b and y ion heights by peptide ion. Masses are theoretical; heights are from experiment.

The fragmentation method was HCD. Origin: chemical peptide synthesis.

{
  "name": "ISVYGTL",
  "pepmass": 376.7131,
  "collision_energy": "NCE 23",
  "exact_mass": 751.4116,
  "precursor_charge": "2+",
  "mz_array": [621.324,201.123,132.102,300.192],
  "intensity_array": [100,20,4,2],
  "label": ["b6+","b2+","y1+","b3+"]
}

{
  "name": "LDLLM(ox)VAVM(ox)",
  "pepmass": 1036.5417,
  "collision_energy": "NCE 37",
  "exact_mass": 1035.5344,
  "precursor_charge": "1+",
  "mz_array": [342.202,229.118,166.053,265.122,455.286,602.322,336.159,435.227,701.390,772.427],
  "intensity_array": [100,37,34,23,18,10,7,3,2,1],
  "label": ["b3+","b2+","y1+","y2+","b4+","b5+","y3+","y4+","b6+","b7+"]
}

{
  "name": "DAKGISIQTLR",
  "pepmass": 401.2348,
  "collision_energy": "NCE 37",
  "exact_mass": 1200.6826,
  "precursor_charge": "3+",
  "mz_array": [175.119,389.251,517.309,372.188,288.203,572.304,485.272,187.071,315.166,630.393,343.198,685.388,717.425,195.129,286.656,887.531,315.700],
  "intensity_array": [100,97,96,32,32,29,21,10,9,6,3,2,2,2,1,1,1],
  "label": ["y1+","y3+","y4+","b4+","y2+","b6+","b5+","b2+","b3+","y5+","b7++","b7+","y6+","y3++","b6++","y8+","y5++"]
}

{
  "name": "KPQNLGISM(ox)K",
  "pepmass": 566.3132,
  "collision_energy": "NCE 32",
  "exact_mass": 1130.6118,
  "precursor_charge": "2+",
  "mz_array": [502.266,1003.524,751.446,381.180,147.113,226.155,551.286,838.478,294.148,778.413,638.362,906.471,985.514,581.341,354.214,664.370,494.264,419.743,493.260,468.257,319.685],
  "intensity_array": [100,81,68,53,40,39,35,34,32,31,23,23,20,17,14,13,13,7,6,6,4],
  "label": ["y9++","y9+","b7+","y3+","y1+","b2+","y5+","b8+","y2+","y7+","b6+","y8+","b9+","b5+","b3+","y6+","y4+","b8++","b9++","b4+","b6++"]
}

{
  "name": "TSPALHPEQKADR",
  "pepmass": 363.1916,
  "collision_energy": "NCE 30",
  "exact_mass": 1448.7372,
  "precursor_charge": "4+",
  "mz_array": [843.432,422.220,175.119,361.183,189.087,490.749,617.337,582.810,421.226,489.278,746.379,281.815,290.146,309.172,547.291,327.502,388.876,365.196,373.693,631.336,980.491,245.143,545.288,181.095,450.237,357.177],
  "intensity_array": [100,96,52,48,45,44,40,39,34,30,23,16,15,14,9,8,7,5,5,3,2,2,2,2,1,1],
  "label": ["y7+","y7++","y1+","y3+","b2+","y8++","y5+","y10++","y11+++","y4+","y6+","y7+++","y2+","y5++","y9++","y8+++","y10+++","y9+++","y6++","y11++","y8+","y4++","b10++","y3++","y12+++","b4+"]
}

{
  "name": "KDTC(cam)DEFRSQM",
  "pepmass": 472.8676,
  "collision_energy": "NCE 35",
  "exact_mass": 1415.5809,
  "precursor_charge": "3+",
  "mz_array": [620.234,150.058,668.318,244.129,505.208,345.177,521.250,526.727,634.272,570.243,749.277,797.361,334.663,365.149,912.388,173.092],
  "intensity_array": [100,87,77,41,36,32,30,26,25,22,18,17,6,5,4,3],
  "label": ["b5+","y1+","y5+","b2+","b4+","b3+","y4+","b8++","b10++","b9++","b6+","y6+","y5++","y3+","y7+","b3++"]
}